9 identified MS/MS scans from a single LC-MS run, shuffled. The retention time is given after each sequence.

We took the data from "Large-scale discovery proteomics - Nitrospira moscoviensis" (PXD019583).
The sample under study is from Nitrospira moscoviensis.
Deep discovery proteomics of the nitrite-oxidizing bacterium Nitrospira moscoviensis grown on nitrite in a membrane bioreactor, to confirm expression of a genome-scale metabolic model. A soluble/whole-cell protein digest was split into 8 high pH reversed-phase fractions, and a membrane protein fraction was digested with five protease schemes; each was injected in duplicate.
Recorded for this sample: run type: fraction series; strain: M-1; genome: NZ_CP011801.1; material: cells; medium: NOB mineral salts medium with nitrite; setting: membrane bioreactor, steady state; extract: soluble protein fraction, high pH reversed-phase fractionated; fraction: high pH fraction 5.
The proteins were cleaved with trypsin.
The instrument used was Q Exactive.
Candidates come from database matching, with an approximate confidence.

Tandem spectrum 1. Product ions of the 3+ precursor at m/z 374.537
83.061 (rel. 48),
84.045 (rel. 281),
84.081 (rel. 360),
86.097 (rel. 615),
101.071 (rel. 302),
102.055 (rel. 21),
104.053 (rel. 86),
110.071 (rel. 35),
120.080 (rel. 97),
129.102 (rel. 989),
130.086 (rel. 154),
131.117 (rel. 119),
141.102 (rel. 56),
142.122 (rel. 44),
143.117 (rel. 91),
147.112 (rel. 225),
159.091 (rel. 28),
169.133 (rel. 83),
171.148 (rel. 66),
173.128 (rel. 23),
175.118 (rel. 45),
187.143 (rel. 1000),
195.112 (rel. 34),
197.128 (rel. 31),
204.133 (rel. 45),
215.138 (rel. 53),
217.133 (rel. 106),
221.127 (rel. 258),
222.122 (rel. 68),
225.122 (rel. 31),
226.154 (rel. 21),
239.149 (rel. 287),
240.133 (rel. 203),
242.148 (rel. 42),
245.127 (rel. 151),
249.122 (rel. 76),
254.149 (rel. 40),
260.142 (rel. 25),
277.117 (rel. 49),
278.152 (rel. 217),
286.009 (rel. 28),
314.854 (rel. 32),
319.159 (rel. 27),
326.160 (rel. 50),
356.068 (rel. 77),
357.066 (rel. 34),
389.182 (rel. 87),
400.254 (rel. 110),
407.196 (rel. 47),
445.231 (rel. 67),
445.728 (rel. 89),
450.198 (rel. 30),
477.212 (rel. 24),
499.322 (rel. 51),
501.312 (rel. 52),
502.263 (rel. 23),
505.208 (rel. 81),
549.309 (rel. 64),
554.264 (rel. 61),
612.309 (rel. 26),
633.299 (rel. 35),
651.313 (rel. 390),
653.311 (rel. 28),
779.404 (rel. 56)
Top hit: TLQKPFEMK
Posterior probability: 99%
Runners-up: none in contention
Marked peaks: imm E-H2O = 84.045; imm K-NH3 = 84.081; imm L/I = 86.097; imm Q = 101.071; imm E = 102.055; imm M = 104.053; imm F = 120.080; y1-H2O = 129.102; y1-NH3 = 130.086; y1 = 147.112; a2 = 187.143; b2-H2O = 197.128; b2 = 215.138; internal-PF-CO = 217.133; internal-KP = 226.154; internal-LQ = 242.148; internal-PF = 245.127; internal-FE-CO = 249.122; y2-H2O = 260.142; internal-FE = 277.117; y2 = 278.152; y5^2+ = 326.160; y3-H2O = 389.182; y3 = 407.196; y7-H2O^2+ = 445.231; y8-NH3^2+ = 502.263; internal-PFEM = 505.208; y4 = 554.264; y5-H2O = 633.299; y5 = 651.313; y6 = 779.404
RT: 29.0 min

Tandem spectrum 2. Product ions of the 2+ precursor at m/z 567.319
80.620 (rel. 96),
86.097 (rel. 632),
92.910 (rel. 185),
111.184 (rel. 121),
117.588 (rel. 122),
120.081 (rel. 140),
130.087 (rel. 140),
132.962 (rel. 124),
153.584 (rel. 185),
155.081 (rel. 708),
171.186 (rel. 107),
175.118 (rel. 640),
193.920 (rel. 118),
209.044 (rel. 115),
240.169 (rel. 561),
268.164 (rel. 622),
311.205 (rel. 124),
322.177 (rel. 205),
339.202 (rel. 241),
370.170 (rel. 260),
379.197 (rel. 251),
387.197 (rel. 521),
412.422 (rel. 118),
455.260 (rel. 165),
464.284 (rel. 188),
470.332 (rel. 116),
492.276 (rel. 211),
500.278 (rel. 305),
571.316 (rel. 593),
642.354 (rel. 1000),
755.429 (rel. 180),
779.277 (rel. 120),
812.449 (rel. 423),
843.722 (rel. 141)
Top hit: [Gln->pyro-Glu]-QLPGLAALPDR
Posterior probability: 99%
Runners-up: none in contention
Marked peaks: imm L/I = 86.097; internal-PG = 155.081; y1 = 175.118; internal-LPG = 268.164; b3 = 322.177; internal-PGLA = 339.202; y3-NH3 = 370.170; b4 = 379.197; y3 = 387.197; y9^2+ = 455.260; a5 = 464.284; b5 = 492.276; y4 = 500.278; y5 = 571.316; y6 = 642.354; y7 = 755.429; y8 = 812.449
RT: 84.8 min

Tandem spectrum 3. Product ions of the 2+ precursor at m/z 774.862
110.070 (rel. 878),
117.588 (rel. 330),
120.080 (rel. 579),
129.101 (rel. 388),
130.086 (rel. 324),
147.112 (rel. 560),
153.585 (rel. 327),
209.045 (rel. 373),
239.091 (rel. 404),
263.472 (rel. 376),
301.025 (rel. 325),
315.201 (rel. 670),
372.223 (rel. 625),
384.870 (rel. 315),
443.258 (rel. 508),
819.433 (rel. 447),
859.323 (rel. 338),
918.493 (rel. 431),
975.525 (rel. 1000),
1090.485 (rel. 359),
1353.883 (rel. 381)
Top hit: EC[Carbamidomethyl]FHGVAFSAAGPAK
Posterior probability: 99%
Runners-up: none in contention
Marked peaks: imm H = 110.070; imm F = 120.080; y1-H2O = 129.101; y1-NH3 = 130.086; y1 = 147.112; y3 = 315.201; y4 = 372.223; y5 = 443.258; y9 = 819.433; y10 = 918.493; y11 = 975.525
RT: 43.3 min

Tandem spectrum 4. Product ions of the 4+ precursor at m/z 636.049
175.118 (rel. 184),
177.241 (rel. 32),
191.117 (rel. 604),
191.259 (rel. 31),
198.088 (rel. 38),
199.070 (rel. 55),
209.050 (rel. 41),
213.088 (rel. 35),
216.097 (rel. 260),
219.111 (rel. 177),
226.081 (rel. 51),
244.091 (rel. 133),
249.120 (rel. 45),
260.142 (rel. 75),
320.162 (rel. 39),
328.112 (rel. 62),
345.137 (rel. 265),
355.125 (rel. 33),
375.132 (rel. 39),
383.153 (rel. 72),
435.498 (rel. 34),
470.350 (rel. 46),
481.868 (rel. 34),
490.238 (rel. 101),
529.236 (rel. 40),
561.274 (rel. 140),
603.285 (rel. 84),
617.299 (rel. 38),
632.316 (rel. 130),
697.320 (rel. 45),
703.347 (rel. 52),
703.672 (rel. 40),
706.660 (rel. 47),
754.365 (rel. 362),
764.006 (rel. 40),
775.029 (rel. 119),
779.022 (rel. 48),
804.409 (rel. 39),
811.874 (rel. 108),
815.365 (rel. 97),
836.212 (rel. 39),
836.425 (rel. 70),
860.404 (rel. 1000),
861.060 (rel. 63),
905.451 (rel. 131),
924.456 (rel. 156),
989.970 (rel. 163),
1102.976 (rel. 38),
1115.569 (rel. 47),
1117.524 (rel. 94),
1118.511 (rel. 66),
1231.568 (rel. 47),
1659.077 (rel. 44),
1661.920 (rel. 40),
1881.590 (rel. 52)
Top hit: AFTNEMKPDAYRPDTTAAAWER
Posterior probability: 99%
Runners-up: none in contention
Marked peaks: y1 = 175.118; a2 = 191.117; internal-TN-H2O = 198.088; internal-PD = 213.088; internal-TN = 216.097; b2 = 219.111; internal-NE-H2O = 226.081; internal-NE = 244.091; internal-MK = 260.142; b3 = 320.162; internal-TNE = 345.137; internal-NEM = 375.132; y3 = 490.238; y4 = 561.274; internal-PDAYR = 603.285; y5 = 632.316; y6 = 703.347; y13^2+ = 754.365; y20^3+ = 775.029; y7 = 804.409; y14^2+ = 811.874; y15^2+ = 860.404; y8 = 905.451; y16^2+ = 924.456; y17^2+ = 989.970; y10 = 1117.524
RT: 59.7 min

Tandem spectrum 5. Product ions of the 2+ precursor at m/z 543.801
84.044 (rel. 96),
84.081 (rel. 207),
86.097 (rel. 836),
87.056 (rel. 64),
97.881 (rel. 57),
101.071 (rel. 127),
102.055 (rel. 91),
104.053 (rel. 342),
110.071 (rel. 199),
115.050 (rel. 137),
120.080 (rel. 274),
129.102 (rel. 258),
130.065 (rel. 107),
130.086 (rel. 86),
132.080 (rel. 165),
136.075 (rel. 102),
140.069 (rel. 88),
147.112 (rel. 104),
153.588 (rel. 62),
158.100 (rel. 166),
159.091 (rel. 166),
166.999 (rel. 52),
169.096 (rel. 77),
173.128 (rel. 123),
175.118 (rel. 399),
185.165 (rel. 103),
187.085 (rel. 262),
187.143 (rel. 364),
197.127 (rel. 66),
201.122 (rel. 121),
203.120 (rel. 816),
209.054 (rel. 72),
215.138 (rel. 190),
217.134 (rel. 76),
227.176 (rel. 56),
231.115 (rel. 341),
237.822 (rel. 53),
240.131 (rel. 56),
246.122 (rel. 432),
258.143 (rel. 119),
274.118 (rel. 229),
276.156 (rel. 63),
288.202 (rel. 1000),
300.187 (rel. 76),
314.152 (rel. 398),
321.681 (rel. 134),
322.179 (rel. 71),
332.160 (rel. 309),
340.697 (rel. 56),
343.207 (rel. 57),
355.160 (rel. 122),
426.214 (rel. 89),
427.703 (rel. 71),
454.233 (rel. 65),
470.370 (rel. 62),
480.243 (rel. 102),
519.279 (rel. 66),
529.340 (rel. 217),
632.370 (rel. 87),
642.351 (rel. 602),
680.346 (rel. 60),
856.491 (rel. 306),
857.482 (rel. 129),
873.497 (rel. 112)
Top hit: MVTLPAADIR
Posterior probability: 99%
Runners-up: none in contention
Marked peaks: imm L/I = 86.097; imm M = 104.053; internal-PA = 169.096; internal-VT-CO = 173.128; y1 = 175.118; internal-TL-CO = 187.143; internal-TL-H2O = 197.127; internal-VT = 201.122; a2 = 203.120; internal-TL = 215.138; b2 = 231.115; internal-PAA = 240.131; y2 = 288.202; b3-H2O = 314.152; y6^2+ = 321.681; b3 = 332.160; internal-PAAD = 355.160; y6 = 642.351; y8 = 856.491
RT: 51.2 min

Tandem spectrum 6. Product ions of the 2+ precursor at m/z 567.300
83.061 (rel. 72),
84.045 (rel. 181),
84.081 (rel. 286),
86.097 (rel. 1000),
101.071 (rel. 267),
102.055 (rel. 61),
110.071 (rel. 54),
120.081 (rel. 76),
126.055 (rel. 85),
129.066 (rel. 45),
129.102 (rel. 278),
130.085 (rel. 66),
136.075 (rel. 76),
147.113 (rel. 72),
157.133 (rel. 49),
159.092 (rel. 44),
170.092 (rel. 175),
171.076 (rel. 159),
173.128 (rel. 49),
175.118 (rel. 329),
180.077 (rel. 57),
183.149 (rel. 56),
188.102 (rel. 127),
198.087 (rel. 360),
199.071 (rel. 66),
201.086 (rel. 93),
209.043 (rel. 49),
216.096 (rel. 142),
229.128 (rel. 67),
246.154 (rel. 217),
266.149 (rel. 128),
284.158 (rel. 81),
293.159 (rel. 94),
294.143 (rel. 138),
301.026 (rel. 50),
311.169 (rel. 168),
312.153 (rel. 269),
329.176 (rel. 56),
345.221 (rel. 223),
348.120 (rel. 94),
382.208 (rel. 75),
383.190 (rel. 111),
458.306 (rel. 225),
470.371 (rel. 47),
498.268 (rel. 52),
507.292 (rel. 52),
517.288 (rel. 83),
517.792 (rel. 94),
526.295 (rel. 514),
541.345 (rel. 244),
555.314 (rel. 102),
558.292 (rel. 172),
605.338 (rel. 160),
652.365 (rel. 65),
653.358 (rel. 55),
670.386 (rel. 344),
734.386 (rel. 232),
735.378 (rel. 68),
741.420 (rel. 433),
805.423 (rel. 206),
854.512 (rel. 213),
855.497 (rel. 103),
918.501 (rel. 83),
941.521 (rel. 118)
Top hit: QSLAEM[Oxidation]IVAR
Posterior probability: 99%
Runners-up: none in contention
Marked peaks: imm E-H2O = 84.045; imm L/I = 86.097; a1 = 101.071; imm E = 102.055; y1 = 175.118; a2 = 188.102; b2-H2O = 198.087; b2-NH3 = 199.071; internal-AE = 201.086; b2 = 216.096; y2-NH3 = 229.128; y2 = 246.154; b3-H2O = 311.169; b3-NH3 = 312.153; b3 = 329.176; y3 = 345.221; internal-AEM[Oxidation] = 348.120; b4-H2O = 382.208; b4-NH3 = 383.190; y4 = 458.306; y5-CH4SO = 541.345; p-H2O^2+ = 558.292; y5 = 605.338; y6-CH4SO = 670.386; y6 = 734.386; y7-CH4SO = 741.420; y7 = 805.423; y8 = 918.501
RT: 44.7 min

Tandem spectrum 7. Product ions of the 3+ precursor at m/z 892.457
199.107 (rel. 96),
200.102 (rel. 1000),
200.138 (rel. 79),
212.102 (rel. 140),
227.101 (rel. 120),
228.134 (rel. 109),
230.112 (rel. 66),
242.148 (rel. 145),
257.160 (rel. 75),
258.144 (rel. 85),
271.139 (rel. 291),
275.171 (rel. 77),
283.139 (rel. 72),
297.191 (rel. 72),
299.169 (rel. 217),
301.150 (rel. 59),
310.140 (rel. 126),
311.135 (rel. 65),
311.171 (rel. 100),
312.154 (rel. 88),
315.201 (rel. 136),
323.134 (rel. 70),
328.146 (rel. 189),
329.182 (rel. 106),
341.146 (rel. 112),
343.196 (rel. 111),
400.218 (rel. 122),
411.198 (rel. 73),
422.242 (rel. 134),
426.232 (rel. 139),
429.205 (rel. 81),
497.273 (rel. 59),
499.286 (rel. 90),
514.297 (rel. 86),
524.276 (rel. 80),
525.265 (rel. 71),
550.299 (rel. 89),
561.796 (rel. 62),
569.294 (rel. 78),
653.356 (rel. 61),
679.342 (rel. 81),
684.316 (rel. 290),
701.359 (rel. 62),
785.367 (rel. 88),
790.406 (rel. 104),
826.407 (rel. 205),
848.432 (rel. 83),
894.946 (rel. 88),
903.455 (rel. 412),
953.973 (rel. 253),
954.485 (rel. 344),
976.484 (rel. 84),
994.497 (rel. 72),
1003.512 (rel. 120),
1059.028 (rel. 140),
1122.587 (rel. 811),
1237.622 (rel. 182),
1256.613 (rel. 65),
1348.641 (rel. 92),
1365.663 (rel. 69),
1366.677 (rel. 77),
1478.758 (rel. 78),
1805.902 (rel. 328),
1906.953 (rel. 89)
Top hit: AQATGIQVTPETLQDPAKFEQFQK
Posterior probability: 99%
Runners-up: none in contention
Marked peaks: internal-TP = 199.107; b2 = 200.102; internal-AK = 200.138; internal-ATG-H2O = 212.102; internal-PE = 227.101; internal-QV = 228.134; internal-ATG = 230.112; internal-IQ = 242.148; y2-H2O = 257.160; y2-NH3 = 258.144; b3 = 271.139; y2 = 275.171; internal-QAT-H2O = 283.139; internal-PAK = 297.191; internal-GIQ = 299.169; internal-QAT = 301.150; internal-QVT-H2O = 311.171; internal-QVT = 329.182; internal-QDP = 341.146; internal-TLQ = 343.196; internal-TGIQ = 400.218; b5-H2O = 411.198; y3 = 422.242; internal-QVTP = 426.232; b5 = 429.205; b6-H2O = 524.276; b6-NH3 = 525.265; y4 = 550.299; y9^2+ = 561.796; internal-PETLQ = 569.294; y5 = 679.342; internal-PETLQD = 684.316; internal-PAKFEQ = 701.359; y13^2+ = 790.406; y6 = 826.407; y15-NH3^2+ = 894.946; y15^2+ = 903.455; y16^2+ = 953.973; y17-H2O^2+ = 994.497; y17^2+ = 1003.512; y18-NH3^2+ = 1059.028; y9 = 1122.587; y10 = 1237.622; b23-NH3^2+ = 1256.613; y11-NH3 = 1348.641; y11 = 1365.663; y11 isotope = 1366.677; y12 = 1478.758; y15 = 1805.902; y16 = 1906.953
RT: 72.5 min

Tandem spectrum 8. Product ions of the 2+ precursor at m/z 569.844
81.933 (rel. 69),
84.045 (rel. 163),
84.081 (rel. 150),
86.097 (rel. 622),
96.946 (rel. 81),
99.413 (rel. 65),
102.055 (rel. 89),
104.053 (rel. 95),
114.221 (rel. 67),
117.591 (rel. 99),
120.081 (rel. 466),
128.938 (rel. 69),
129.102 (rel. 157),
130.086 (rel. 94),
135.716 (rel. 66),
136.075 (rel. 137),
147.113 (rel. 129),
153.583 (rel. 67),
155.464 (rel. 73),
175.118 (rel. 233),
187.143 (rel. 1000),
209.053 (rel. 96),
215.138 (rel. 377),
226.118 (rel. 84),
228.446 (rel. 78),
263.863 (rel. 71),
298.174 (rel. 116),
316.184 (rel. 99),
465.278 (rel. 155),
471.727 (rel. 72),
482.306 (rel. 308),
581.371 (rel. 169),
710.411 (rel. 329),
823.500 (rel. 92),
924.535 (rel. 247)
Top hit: TITIEVPPLR
Posterior probability: 99%
Runners-up: none in contention
Marked peaks: imm E-H2O = 84.045; imm L/I = 86.097; imm E = 102.055; y1 = 175.118; a2 = 187.143; b2 = 215.138; b3-H2O = 298.174; b3 = 316.184; y4-NH3 = 465.278; y4 = 482.306; y5 = 581.371; y6 = 710.411; y7 = 823.500; y8 = 924.535
RT: 63.6 min

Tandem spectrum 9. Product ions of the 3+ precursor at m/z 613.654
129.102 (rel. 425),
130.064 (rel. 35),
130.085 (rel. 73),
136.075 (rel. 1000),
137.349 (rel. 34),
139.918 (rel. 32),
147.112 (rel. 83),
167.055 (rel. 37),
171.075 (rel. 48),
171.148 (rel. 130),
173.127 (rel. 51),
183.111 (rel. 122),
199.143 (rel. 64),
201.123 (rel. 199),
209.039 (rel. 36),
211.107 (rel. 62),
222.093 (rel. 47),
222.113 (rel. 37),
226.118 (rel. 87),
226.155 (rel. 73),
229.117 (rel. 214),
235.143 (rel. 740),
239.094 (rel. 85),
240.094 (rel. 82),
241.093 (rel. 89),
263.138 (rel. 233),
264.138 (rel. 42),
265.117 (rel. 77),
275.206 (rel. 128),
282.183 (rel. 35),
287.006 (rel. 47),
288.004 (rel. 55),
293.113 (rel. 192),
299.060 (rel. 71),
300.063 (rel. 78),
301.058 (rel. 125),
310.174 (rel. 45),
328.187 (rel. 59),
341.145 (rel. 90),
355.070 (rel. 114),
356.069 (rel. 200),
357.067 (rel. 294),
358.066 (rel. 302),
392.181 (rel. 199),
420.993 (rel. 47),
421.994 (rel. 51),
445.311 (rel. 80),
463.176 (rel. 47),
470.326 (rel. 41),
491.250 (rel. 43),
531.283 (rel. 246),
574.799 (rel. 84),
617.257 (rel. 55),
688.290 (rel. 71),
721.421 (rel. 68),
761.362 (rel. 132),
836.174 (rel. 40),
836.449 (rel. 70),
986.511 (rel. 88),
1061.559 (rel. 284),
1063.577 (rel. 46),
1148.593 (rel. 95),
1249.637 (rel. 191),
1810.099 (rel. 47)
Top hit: VYEVVTSPQDFEAVKK
Posterior probability: 99%
Runners-up: none in contention
Marked peaks: y1-H2O = 129.102; y1-NH3 = 130.085; imm Y = 136.075; y1 = 147.112; internal-VV-CO = 171.148; internal-VT-CO = 173.127; internal-VT-H2O = 183.111; internal-VV = 199.143; internal-VT = 201.123; internal-EV-H2O = 211.107; internal-PQ = 226.118; internal-EV = 229.117; a2 = 235.143; b2 = 263.138; internal-YE-CO = 265.117; y2 = 275.206; internal-YE = 293.113; internal-EVV-H2O = 310.174; internal-EVV = 328.187; internal-PQD = 341.145; b3 = 392.181; y4 = 445.311; b4 = 491.250; y9^2+ = 531.283; y10^2+ = 574.799; internal-PQDFE = 617.257; internal-PQDFEA = 688.290; y6 = 721.421; y7 = 836.449; y9 = 1061.559; y10 = 1148.593; y11 = 1249.637
RT: 53.7 min